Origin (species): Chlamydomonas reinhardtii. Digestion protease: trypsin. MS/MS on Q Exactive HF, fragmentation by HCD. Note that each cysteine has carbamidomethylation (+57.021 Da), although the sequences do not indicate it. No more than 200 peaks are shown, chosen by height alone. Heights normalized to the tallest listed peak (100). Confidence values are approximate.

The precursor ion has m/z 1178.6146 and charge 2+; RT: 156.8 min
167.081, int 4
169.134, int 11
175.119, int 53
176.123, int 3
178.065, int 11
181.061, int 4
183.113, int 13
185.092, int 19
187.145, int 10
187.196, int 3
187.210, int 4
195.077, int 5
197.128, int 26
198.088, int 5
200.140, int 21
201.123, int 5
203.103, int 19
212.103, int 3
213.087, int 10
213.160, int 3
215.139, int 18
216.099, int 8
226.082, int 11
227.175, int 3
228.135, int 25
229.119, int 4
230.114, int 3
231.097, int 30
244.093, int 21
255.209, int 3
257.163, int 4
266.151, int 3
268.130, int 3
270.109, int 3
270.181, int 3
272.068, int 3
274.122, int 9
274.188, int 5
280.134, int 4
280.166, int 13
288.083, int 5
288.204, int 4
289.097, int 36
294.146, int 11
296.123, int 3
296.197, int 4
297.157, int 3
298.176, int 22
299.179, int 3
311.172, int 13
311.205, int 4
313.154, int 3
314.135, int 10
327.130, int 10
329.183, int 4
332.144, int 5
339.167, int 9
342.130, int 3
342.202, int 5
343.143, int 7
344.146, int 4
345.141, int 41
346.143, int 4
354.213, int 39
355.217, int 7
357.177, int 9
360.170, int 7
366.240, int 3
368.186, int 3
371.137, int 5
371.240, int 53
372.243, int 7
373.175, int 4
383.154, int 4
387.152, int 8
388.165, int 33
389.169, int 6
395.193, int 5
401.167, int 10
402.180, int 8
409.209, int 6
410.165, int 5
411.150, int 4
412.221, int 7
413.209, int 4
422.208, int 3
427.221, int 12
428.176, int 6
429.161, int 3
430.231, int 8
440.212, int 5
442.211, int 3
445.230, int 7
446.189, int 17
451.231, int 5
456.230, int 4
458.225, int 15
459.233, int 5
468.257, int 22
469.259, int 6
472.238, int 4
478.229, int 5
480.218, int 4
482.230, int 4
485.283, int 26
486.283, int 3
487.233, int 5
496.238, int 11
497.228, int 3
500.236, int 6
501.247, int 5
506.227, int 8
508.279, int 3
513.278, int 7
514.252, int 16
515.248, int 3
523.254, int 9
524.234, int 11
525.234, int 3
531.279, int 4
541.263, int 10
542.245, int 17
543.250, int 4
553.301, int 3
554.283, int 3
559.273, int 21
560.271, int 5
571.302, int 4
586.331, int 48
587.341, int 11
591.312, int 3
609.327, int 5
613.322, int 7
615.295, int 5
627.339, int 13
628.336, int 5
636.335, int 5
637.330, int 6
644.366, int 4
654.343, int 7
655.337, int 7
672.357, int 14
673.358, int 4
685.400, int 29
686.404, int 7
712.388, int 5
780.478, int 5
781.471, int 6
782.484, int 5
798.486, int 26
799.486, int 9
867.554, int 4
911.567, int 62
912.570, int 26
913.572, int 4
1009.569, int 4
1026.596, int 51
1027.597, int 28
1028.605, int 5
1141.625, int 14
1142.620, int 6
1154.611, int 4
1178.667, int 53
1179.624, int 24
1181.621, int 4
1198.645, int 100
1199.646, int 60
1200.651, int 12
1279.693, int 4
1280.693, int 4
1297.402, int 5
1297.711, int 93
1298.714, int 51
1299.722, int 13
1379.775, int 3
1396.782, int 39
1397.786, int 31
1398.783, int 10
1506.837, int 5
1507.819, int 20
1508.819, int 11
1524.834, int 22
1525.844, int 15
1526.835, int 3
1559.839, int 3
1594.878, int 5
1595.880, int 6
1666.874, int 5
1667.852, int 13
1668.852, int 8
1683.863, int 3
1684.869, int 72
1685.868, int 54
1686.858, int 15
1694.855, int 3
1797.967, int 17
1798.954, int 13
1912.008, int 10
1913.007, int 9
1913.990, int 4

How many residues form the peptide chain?
Peptide length = 21 residues.

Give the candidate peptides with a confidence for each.
LTTENICQVVGDDILVTNPVR (confident)

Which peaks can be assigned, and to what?
175.12: y1
176.12: y1 iso1
183.11: internal VT-H2O
185.09: internal TT-H2O
187.15: a2
197.13: b2-H2O
198.09: internal TN-H2O
200.14: internal NI-CO
201.12: internal VT
203.10: internal TT
212.10: internal NP
213.09: internal TE-H2O
213.16: internal LV
215.14: b2
216.10: internal TN
226.08: internal EN-H2O
227.18: internal IL
228.14: internal NI
229.12: internal DI
231.10: internal TE
244.09: internal EN
257.16: y2-NH3
274.12: internal IC
274.19: y2
288.08: internal GDD
289.10: internal CQ
298.18: b3-H2O
299.18: b3-H2O iso1
311.17: internal NPV
313.15: internal TNP
314.14: internal TTE-H2O
327.13: internal TEN-H2O
332.14: internal TTE
339.17: internal ENI-H2O
342.20: internal DIL
344.15: internal DDI
345.14: internal TEN
346.14: internal TEN iso1
354.21: y3-NH3
355.22: y3-NH3 iso1
357.18: internal ENI
371.24: y3
372.24: y3 iso1
387.15: internal VGDD
388.17: internal NIC
389.17: internal NIC iso1
401.17: internal GDDI
402.18: internal ICQ
412.22: internal VTNP
427.22: b4-H2O
445.23: b4
446.19: internal TTEN
458.23: internal TENI
468.26: y4-NH3
469.26: y4-NH3 iso1
485.28: y4
486.28: y4 iso1
487.23: internal CQVV
501.25: internal ICQV
531.28: a5
541.26: b5-H2O
542.25: b5-NH3
543.25: b5-NH3 iso1
559.27: b5
560.27: b5 iso1
586.33: y5
591.31: y11-NH3++
644.37: a6
654.34: b6-H2O
655.34: b6-NH3
672.36: b6
673.36: b6 iso1
685.40: y6
686.40: y6 iso1
780.48: y7-H2O
798.49: y7
799.49: y7 iso1
911.57: y8
912.57: y8 iso1
913.57: y8 iso2
1009.57: y9-NH3
1026.60: y9
1027.60: y9 iso1
1028.61: y9 iso2
1141.63: y10
1142.62: y10 iso1
1181.62: y11-NH3
1198.65: y11
1199.65: y11 iso1
1200.65: y11 iso2
1279.69: y12-H2O
1280.69: y12-H2O iso1
1297.71: y12
1298.71: y12 iso1
1299.72: y12 iso2
1396.78: y13
1397.79: y13 iso1
1398.78: y13 iso2
1506.84: y14-H2O
1507.82: y14-NH3
1508.82: y14-NH3 iso1
1524.83: y14
1525.84: y14 iso1
1526.84: y14 iso2
1666.87: y15-H2O
1667.85: y15-NH3
1668.85: y15-NH3 iso1
1684.87: y15
1685.87: y15 iso1
1686.86: y15 iso2
1797.97: y16
1912.01: y17
1913.01: y17 iso1

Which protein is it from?
Enolase (ENO, P31683), residues 246 to 266; number of other genes with the same peptide: 1.